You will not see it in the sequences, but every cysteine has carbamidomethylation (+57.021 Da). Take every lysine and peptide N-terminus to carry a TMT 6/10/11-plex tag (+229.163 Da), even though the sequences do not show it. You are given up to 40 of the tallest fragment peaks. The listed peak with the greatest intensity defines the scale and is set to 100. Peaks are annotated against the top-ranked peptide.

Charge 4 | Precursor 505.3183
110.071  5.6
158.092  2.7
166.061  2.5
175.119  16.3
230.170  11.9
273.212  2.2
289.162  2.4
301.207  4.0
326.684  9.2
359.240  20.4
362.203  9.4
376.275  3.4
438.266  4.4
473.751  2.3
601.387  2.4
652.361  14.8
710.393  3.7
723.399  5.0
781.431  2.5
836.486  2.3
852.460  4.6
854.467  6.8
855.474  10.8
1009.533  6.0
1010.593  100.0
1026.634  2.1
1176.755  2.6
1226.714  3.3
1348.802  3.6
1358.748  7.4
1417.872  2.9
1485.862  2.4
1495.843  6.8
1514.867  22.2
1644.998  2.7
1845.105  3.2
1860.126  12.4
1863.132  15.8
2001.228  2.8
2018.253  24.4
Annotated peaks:
2018.253  prec
230.170  whole tag
376.275  y1
1417.872  b7
601.387  y3
Assignment: KSQGSKNPQK (prob. 60%)

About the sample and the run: The sample was prepared from Homo sapiens. Conditions of this sample: material: esophageal biopsy; multiplexed: Barrett's esophagus, paired adjacent normal and non-Barrett's control biopsies. The protease used was trypsin. The measurements were made on Q Exactive HF-X. Peaks come from MaxQuant's processed lists, in which most multiply charged fragments are given as 1+.